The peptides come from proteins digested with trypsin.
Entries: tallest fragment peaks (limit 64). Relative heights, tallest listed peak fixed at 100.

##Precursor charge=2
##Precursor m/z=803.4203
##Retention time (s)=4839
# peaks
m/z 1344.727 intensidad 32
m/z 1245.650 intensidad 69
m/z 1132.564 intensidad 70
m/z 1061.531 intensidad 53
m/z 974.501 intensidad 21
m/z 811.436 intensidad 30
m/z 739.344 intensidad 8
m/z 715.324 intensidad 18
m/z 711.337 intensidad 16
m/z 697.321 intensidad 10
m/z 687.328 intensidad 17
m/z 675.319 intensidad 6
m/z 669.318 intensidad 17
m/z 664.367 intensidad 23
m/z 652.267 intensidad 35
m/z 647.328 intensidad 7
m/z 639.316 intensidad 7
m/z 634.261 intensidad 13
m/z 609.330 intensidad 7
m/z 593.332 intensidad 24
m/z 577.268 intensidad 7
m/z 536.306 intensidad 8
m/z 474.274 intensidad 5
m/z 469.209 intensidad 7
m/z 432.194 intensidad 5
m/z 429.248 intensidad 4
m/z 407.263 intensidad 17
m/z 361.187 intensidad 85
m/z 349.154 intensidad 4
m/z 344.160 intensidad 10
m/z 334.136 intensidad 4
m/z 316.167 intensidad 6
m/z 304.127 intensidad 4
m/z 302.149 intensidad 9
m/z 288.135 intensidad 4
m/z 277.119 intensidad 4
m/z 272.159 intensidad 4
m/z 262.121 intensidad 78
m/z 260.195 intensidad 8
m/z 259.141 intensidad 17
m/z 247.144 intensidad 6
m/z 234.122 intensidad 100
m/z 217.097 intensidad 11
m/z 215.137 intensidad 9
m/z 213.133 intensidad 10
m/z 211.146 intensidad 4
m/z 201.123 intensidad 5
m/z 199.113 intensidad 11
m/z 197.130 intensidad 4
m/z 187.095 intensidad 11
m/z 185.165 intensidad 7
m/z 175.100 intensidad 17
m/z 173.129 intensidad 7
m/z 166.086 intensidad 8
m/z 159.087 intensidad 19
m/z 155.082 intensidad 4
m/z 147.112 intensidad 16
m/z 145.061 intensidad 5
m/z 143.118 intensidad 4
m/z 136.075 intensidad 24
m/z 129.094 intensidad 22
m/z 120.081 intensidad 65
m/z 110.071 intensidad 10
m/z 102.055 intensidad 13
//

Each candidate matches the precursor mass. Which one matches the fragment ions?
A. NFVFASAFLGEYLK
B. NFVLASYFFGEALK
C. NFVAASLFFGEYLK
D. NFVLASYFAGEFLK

D fits best.

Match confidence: 99%
Assignments: 147.112 is y1 | 260.195 is y2 | 407.263 is y3 | 536.306 is y4 | 593.332 is y5 | 664.367 is y6 | 811.436 is y7 | 974.501 is y8 | 1061.531 is y9 | 1132.564 is y10 | 1245.650 is y11 | 1344.727 is y12 | 262.121 is b2 | 361.187 is b3 | 474.274 is b4 | 647.328 is y6-NH3 | 344.160 is b3-NH3 | 234.122 is a2 | 247.144 is int FV | 272.159 is int LAS | 277.119 is int EF | 469.209 is int ASYF | 102.055 is immonium E | 120.081 is immonium F | 136.075 is immonium Y